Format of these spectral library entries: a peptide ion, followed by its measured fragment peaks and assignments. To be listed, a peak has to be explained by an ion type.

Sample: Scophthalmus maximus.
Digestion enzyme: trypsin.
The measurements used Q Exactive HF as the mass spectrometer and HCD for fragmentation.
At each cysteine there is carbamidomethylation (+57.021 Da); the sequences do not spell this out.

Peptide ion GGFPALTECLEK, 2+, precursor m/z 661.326
1060.534 : 50% y_9; 963.480 : 37% y_8;
892.444 : 47% y_7; 779.359 : 43% y_6;
678.316 : 11% y_5; 604.304 : 7% y_10^2;
549.269 : 8% y_4; 543.290 : 4% b_6;
530.770 : 100% y_9^2; 521.769 : 7% y_9-H2O^2;
515.298 : 5% a_6; 430.211 : 4% b_5;
402.215 : 4% a_5; 282.182 : 6% int PAL;
262.117 : 7% b_3; 243.132 : 6% int LE;
215.139 : 12% int LT; 187.145 : 4% int LT-CO;
169.097 : 31% int PA; 147.113 : 11% y_1;
141.102 : 17% int PA-CO; 130.086 : 5% y_1-NH3;
129.102 : 14% y_1-H2O; 120.081 : 86% imm(F)
Match confidence: secure

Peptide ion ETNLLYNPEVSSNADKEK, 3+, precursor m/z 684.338
1480.688 : 7% y_13; 1317.629 : 14% y_12;
1203.585 : 70% y_11; 1106.526 : 9% y_10;
977.490 : 29% y_9; 910.957 : 14% y_16^2;
878.421 : 52% y_8; 853.937 : 13% y_15^2;
797.392 : 46% y_14^2; 791.394 : 12% y_7;
740.850 : 48% y_13^2; 659.317 : 47% y_12^2;
650.805 : 10% y_12-NH3^2; 602.296 : 100% y_11^2;
458.227 : 9% b_4; 440.215 : 34% b_4-H2O;
404.249 : 7% y_3; 403.183 : 9% int EVSS;
391.198 : 11% int LYN; 345.140 : 21% b_3;
341.219 : 12% int NLL; 327.130 : 53% b_3-H2O;
326.171 : 9% int PEV; 278.114 : 17% int YN;
277.155 : 13% int LY; 249.160 : 15% int LY-CO;
231.097 : 10% b_2; 228.135 : 11% int NL;
227.102 : 16% int PE; 216.097 : 6% int TN;
213.087 : 16% b_2-H2O; 203.103 : 13% a_2;
200.139 : 13% int NL-CO; 199.107 : 7% int PE-CO;
147.113 : 13% y_1; 136.076 : 25% imm(Y);
129.102 : 21% y_1-H2O
Match confidence: secure

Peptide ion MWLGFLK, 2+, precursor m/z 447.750
763.450 : 74% y_6; 577.371 : 87% y_5;
464.286 : 42% y_4; 318.180 : 26% int LGF;
318.128 : 26% b_2; 290.132 : 100% a_2;
260.197 : 21% y_2; 159.092 : 22% imm(W);
147.113 : 28% y_1; 129.102 : 15% y_1-H2O;
120.081 : 23% imm(F)
Match confidence: secure

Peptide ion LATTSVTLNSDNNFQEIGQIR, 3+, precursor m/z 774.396
1218.633 : 8% y_10; 1104.589 : 12% y_9;
990.538 : 33% y_8; 843.469 : 87% y_7;
769.439 : 11% b_8-H2O; 759.345 : 8% y_13-NH3^2;
715.410 : 82% y_6; 656.364 : 9% b_7-H2O;
586.367 : 63% y_5; 555.321 : 10% b_6-H2O;
473.283 : 100% y_4; 416.264 : 8% y_3;
413.235 : 8% y_7-H2O^2; 369.212 : 11% b_4-H2O;
288.202 : 18% y_2; 286.177 : 10% b_3;
268.167 : 8% b_3-H2O; 215.138 : 10% int TL;
187.144 : 9% int TL-CO; 185.128 : 34% b_2;
175.119 : 36% y_1; 157.133 : 31% a_2;
120.081 : 52% imm(F)
Match confidence: secure

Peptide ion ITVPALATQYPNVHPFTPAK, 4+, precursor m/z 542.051
1107.599 : 51% y_10; 797.429 : 25% y_7;
776.900 : 22% y_14-H2O^2; 750.886 : 20% y_13^2+i;
750.389 : 17% y_13^2; 691.354 : 25% y_12-NH3^2;
660.371 : 89% y_6; 635.828 : 59% y_11^2;
554.302 : 100% y_10^2; 505.779 : 21% y_9^2;
482.296 : 20% b_5; 315.203 : 36% y_3;
311.171 : 17% int PNV; 296.197 : 26% b_3-H2O;
282.182 : 32% int PAL; 215.139 : 36% b_2;
201.124 : 37% y_2-NH3; 197.128 : 42% b_2-H2O;
187.144 : 40% a_2; 147.113 : 37% y_1;
136.076 : 66% imm(Y); 130.086 : 19% y_1-NH3;
129.102 : 37% y_1-H2O; 120.080 : 60% imm(F);
110.071 : 19% imm(H)
Match confidence: secure